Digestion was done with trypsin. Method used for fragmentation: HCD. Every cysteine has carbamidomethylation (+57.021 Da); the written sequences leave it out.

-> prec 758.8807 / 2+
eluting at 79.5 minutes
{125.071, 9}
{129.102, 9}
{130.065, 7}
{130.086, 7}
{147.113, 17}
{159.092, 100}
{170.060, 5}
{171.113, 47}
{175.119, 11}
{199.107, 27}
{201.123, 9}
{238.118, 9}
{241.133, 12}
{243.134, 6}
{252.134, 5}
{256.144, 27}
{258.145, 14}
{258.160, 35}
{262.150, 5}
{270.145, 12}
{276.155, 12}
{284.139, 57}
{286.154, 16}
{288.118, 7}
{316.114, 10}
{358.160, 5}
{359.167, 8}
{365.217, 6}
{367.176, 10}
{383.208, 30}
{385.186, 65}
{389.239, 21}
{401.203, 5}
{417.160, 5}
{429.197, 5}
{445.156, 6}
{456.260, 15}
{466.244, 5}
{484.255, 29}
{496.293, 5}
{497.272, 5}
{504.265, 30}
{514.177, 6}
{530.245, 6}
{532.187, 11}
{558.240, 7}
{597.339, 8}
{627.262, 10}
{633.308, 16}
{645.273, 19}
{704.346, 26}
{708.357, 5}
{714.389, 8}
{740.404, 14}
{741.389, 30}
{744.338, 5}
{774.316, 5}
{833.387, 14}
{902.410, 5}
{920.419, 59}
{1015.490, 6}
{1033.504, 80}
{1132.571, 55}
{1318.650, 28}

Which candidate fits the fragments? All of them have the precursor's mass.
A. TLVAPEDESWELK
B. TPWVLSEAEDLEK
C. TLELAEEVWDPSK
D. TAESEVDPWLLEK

B, which is TPWVLSEAEDLEK. Tally of matched b and y ions: 3 for A, 16 for B, 2 for C and 4 for D.

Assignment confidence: secure
Fragment matches: 147.113 y1+, 276.155 y2+, 389.239 y3+, 504.265 y4+, 633.308 y5+, 704.346 y6+, 833.387 y7+, 920.419 y8+, 1033.504 y9+, 1132.571 y10+, 1318.650 y11+, 708.357 y12++, 199.107 b2+, 385.186 b3+, 484.255 b4+, 597.339 b5+, 129.102 y1-H2O+, 130.086 y1-NH3+, 258.145 y2-H2O+, 902.410 y8-H2O+, 1015.490 y9-H2O+, 367.176 b3-H2O+, 466.244 b4-H2O+, 171.113 a2+, 456.260 a4+, 201.123 internal-LS, 243.134 internal-LE, 256.144 internal-PW-CO, 258.160 internal-WV-CO, 284.139 internal-PW, 286.154 internal-WV, 288.118 internal-SEA, 316.114 internal-AED, 358.160 internal-EDL, 383.208 internal-PWV, 401.203 internal-LSEA, 417.160 internal-SEAE, 429.197 internal-AEDL, 445.156 internal-EAED, 496.293 internal-PWVL, 159.092 imm W